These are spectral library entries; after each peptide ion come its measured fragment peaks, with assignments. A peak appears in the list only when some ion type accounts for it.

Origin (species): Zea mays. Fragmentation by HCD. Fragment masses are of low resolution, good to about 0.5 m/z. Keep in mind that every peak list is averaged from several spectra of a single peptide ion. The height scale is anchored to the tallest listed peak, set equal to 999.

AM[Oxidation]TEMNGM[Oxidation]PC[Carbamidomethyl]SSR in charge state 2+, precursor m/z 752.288
1) 175.1 : 136 = y1
2) 202.0 : 165 = b2-17
3) 219.1 : 318 = b2
4) 262.0 : 92 = y2
5) 302.0 : 97 = b3-18
6) 320.2 : 122 = b3
7) 349.1 : 120 = y3
8) 431.1 : 136 = b4-18
9) 449.1 : 85 = b4
10) 509.1 : 81 = y4
11) 589.2 : 111 = y5-17
12) 606.2 : 999 = y5
13) 607.2 : 220 = y5 iso1
14) 634.2 : 86 = y11-18^2+
15) 735.3 : 68 = y6-18
16) 810.3 : 252 = y7
17) 811.2 : 74 = y7 iso1
18) 924.3 : 215 = y8
19) 1055.4 : 240 = y9
20) 1056.3 : 155 = y9 iso1
21) 1184.3 : 86 = y10
22) 1285.4 : 143 = y11
23) 1286.5 : 119 = y11 iso1
Match confidence: 99%

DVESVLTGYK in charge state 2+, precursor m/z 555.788
1) 147.2 : 132 = y1
2) 187.1 : 999 = a2
3) 215.1 : 191 = b2
4) 310.2 : 40 = y2
5) 344.2 : 38 = b3
6) 367.3 : 120 = y3
7) 413.3 : 51 = b4-18
8) 468.4 : 215 = y4
9) 469.4 : 44 = y4 iso1
10) 581.4 : 195 = y5
11) 582.5 : 50 = y5 iso1
12) 680.5 : 80 = y6
13) 767.5 : 270 = y7
14) 768.6 : 64 = y7 iso1
15) 878.5 : 91 = y8-18
16) 896.5 : 489 = y8
17) 897.5 : 124 = y8 iso1
Match confidence: 99%

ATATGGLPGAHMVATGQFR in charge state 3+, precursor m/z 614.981
1) 145.1 : 134 = a2
2) 155.1 : 189 = b2-18
3) 173.2 : 115 = b2
4) 175.2 : 29 = y1
5) 216.2 : 59 = a3
6) 226.2 : 135 = b3-18
7) 458.9 : 24 = b11-18^2+
8) 507.4 : 42 = y4
9) 524.0 : 106 = y9^2+
10) 554.3 : 25 = b7-18
11) 587.8 : 30 = y11^2+
12) 608.5 : 81 = y5
13) 636.6 : 999 = y12^2+
14) 679.5 : 195 = y6
15) 680.5 : 42 = y6 iso1
16) 693.1 : 75 = y13^2+
17) 721.5 : 63 = y14^2+
18) 750.2 : 270 = y15^2+
19) 778.5 : 254 = y7
20) 800.8 : 186 = y16^2+
21) 836.2 : 107 = y17^2+
22) 909.6 : 249 = y8
23) 910.5 : 72 = y8 iso1
24) 1046.6 : 137 = y9
25) 1117.6 : 23 = y10
26) 1174.7 : 59 = y11
27) 1175.6 : 24 = y11 iso1
28) 1271.7 : 228 = y12
29) 1272.7 : 94 = y12 iso1
Match confidence: 99%